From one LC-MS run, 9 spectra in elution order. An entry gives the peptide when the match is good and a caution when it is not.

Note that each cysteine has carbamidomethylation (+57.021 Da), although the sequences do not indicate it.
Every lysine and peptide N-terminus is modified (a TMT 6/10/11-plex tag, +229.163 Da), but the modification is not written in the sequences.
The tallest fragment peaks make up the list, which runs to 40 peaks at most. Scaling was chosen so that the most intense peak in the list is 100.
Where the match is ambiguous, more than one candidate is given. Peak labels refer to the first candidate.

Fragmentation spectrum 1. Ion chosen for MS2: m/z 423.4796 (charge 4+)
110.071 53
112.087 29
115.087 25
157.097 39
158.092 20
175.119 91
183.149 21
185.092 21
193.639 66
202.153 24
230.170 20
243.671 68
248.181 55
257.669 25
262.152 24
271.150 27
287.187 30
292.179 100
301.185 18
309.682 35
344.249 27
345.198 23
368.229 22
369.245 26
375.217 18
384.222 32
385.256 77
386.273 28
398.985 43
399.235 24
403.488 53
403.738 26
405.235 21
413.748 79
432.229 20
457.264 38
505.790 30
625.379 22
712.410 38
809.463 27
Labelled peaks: imm R-NH3 = 112.087; internal PS-CO = 157.097; y1-NH3 = 158.092; y1 = 175.119; internal PS = 185.092; b1 2+ = 193.639; intact tag = 230.170; b2 2+ = 257.669; b3-H3PO4 2+ = 292.179; y3-NH3 = 368.229; b5-H3PO4 2+ = 384.222; y3 = 385.256; b1 = 386.273; parent-H3PO4 4+ = 398.985; parent-H3PO4 4+ iso1 = 399.235; y7-NH3 2+ = 405.235; y7 2+ = 413.748; y8 2+ = 457.264; y9 2+ = 505.790; y5-NH3 = 625.379; y6-NH3 = 712.410; y7-NH3 = 809.463
Possible identities: {"RQS[+79.9663]PSPSTRPIR": "98%"}
Mods: phosphorylation on S3; Neutral mass: 1689.889 Da

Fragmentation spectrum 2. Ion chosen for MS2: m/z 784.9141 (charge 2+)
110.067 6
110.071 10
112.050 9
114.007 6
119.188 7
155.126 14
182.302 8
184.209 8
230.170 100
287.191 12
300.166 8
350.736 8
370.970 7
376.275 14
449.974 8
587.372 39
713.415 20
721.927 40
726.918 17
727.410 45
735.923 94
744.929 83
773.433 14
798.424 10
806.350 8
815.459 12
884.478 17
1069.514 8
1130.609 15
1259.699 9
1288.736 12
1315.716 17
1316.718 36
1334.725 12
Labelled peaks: intact tag = 230.170; b1 = 287.191; y1 = 376.275; y3 = 587.372; parent-H3PO4 2+ = 735.923; b6-NH3 = 798.424; b6 = 815.459; b7-H3PO4 = 884.478
Possible identities: {"GPSTSRS[+79.9663]PNK": "90%"}
Mods: phosphorylation on S7; Neutral mass: 1567.814 Da

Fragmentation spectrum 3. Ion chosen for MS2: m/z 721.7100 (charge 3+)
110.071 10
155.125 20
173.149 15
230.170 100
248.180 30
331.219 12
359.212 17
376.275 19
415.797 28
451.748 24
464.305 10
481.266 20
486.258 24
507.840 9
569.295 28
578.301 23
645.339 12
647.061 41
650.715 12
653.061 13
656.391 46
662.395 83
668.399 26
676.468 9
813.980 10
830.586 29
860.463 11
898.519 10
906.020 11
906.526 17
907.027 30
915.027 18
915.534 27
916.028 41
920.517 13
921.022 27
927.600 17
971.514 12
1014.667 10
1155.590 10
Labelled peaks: intact tag = 230.170; a1 = 331.219; b1 = 359.212; y1 = 376.275; y3 2+ = 415.797; b6 2+ = 451.748; b7-H3PO4 2+ = 486.258; b4 = 645.339; y3 = 830.586; b7-H3PO4 = 971.514
Possible identities: {"ETGQTRS[+79.9663]PS[+79.9663]PKK": "85%", "ETGQT[+79.9663]RS[+79.9663]PSPKK": "10%"}
The peaks do not settle the modification site.
Mods: phosphorylation on S7 and phosphorylation on S9; Neutral mass: 2162.108 Da

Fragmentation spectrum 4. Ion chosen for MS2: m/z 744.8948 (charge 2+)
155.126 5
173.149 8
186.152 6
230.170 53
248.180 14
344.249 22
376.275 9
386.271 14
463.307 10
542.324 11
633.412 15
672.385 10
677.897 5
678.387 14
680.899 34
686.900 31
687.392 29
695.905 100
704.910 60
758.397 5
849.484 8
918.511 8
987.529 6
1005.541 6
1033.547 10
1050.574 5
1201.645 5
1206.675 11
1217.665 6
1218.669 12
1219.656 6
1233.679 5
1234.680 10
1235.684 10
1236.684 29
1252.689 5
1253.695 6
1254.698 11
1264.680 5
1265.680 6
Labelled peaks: intact tag = 230.170; y1 = 376.275; b1 = 386.271; y2 = 463.307; b3-H3PO4 = 542.324; y4 = 633.412; parent-H3PO4 2+ = 695.905; b5-H3PO4 = 758.397; y6 = 849.484; y7-H3PO4 = 918.511; y8-H3PO4 = 1005.541
Possible identities: {"RSS[+79.9663]SEGLSK": "80%", "RS[+79.9663]SSEGLSK": "15%"}
The peaks do not settle the modification site.
Neutral mass: 1487.775 Da

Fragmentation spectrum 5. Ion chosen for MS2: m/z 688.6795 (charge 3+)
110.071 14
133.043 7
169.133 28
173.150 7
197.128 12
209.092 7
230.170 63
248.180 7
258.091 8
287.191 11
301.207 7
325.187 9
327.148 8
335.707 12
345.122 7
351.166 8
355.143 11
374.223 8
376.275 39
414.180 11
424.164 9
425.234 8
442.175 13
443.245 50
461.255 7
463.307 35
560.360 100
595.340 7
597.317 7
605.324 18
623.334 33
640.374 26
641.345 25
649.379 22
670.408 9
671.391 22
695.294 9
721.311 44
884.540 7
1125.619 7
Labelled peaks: imm C(cam) = 133.043; internal PV-CO = 169.133; internal PV = 197.128; intact tag = 230.170; internal PC = 258.091; b1 = 287.191; internal PVQ = 325.187; y4-H2O 2+ = 335.707; internal PCS = 345.122; internal PPC = 355.143; b2 = 374.223; y1 = 376.275; internal PPCS = 442.175; b3-H3PO4 = 443.245; y2 = 463.307; y3 = 560.360; b5-H3PO4 = 641.345; y4-H2O = 670.408; y4-NH3 = 671.391; b5-H2O = 721.311; y6 = 884.540
Possible identities: {"GSS[+79.9663]PTPPCSPVQPSK": "50%", "GSSPT[+79.9663]PPCSPVQPSK": "40%", "GSSPTPPCS[+79.9663]PVQPSK": "5%"}
The peaks do not settle the modification site.
Neutral mass: 2063.017 Da

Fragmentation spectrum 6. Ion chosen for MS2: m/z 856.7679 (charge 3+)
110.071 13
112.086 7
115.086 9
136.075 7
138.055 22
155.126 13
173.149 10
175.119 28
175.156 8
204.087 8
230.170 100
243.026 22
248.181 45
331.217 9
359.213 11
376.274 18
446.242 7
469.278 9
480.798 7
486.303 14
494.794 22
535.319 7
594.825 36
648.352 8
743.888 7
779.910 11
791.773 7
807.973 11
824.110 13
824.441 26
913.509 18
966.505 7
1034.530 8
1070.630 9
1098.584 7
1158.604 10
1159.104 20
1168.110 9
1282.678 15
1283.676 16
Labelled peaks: imm R-NH3 = 112.086; y1 = 175.119; intact tag = 230.170; a1 = 331.217; b1 = 359.213; b2 = 446.242; y4-NH3 = 469.278; y4 = 486.303; b5 2+ = 494.794; b7-H3PO4 2+ = 594.825; b11-H3PO4 2+ = 743.888; parent-H3PO4 3+ = 824.110; parent-H3PO4 3+ iso1 = 824.441; y8 = 913.509; y11 = 1098.584; y13 = 1282.678; y13 iso1 = 1283.676
Possible identities: {"ESANKMS[+79.9663]PSGGAPQTTPTLR": "90%"}
Mods: phosphorylation on S7; Neutral mass: 2567.282 Da

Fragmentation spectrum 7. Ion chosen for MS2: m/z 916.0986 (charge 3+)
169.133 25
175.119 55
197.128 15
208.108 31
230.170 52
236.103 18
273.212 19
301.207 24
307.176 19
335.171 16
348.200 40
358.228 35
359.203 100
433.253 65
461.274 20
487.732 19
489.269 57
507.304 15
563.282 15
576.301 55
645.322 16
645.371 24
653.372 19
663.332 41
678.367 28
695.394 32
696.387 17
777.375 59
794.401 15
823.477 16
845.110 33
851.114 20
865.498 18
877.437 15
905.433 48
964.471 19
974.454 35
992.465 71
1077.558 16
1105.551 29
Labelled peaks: internal PV-CO = 169.133; y1 = 175.119; internal PV = 197.128; intact tag = 230.170; a1 = 273.212; b1 = 301.207; y6-H3PO4 2+ = 348.200; b2 = 358.228; y3 = 359.203; y8-H3PO4 2+ = 433.253; a3 = 461.274; b3 = 489.269; b4 = 576.301; b5-H2O = 645.322; y12-H3PO4 2+ = 645.371; b5 = 663.332; y6-H3PO4 = 695.394; b6 = 777.375; y8-H3PO4 = 865.498; a7 = 877.437; b7 = 905.433; a8 = 964.471; b8-H2O = 974.454; b8 = 992.465; a9 = 1077.558; b9 = 1105.551
Possible identities: {"AGMSSNQSISS[+79.9663]PVLDAVPRT[+79.9663]PSR": "75%", "AGMSSNQSIS[+79.9663]SPVLDAVPRT[+79.9663]PSR": "20%"}
The peaks do not settle the modification site.
Neutral mass: 2745.274 Da

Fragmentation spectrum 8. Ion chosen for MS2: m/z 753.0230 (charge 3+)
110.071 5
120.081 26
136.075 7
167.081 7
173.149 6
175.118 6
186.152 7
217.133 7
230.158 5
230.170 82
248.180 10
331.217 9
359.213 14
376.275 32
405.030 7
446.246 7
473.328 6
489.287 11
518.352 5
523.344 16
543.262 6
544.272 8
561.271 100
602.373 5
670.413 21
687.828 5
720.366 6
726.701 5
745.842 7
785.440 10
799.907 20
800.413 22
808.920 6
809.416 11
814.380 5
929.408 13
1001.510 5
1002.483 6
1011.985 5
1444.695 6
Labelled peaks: imm F = 120.081; intact tag = 230.170; a1 = 331.217; b1 = 359.213; y1 = 376.275; b2 = 446.246; y2 = 523.344; b3-H2O = 543.262; b8-H3PO4 2+ = 544.272; b3 = 561.271; y3 = 670.413; b11-H3PO4 2+ = 687.828; parent-H3PO4 3+ = 720.366; y4 = 785.440; y12-H3PO4 2+ = 799.907; y12-H3PO4 2+ iso1 = 800.413; y6 = 1001.510
Possible identities: {"ESDPFRGS[+79.9663]ATDDFFK": "98%"}
Mods: phosphorylation on S8; Neutral mass: 2256.047 Da

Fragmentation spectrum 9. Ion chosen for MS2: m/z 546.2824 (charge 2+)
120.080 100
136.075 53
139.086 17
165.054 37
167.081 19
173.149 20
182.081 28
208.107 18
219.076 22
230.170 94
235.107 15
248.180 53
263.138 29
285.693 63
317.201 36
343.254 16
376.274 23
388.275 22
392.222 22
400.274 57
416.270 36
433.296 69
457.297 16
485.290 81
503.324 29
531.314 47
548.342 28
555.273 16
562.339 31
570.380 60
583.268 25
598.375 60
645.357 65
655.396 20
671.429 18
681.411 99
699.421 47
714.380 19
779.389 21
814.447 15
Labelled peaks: imm Y = 136.075; y1 = 182.081; intact tag = 230.170; b1 = 317.201; a2 = 388.275; b2 = 416.270; b3-H3PO4 = 485.290; a3 = 555.273; b3 = 583.268; b4-H3PO4 = 598.375; b5-H3PO4 = 699.421; b5-H2O = 779.389
Possible identities: {"SVS[+79.9663]LTIY": "99%"}
Mods: phosphorylation on S3; Neutral mass: 1090.550 Da

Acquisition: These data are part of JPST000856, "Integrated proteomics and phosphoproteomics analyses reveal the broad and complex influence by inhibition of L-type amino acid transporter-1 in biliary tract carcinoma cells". Organism of origin: Homo sapiens. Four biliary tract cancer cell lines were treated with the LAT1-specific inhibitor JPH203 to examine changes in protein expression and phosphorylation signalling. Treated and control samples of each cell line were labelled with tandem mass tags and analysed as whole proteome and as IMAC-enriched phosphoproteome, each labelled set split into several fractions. Conditions of this sample: strain: HuCCT1; material: biliary tract cancer cells; extract: IMAC phosphopeptide enrichment. The peptides come from proteins digested with trypsin. Acquired on Q Exactive.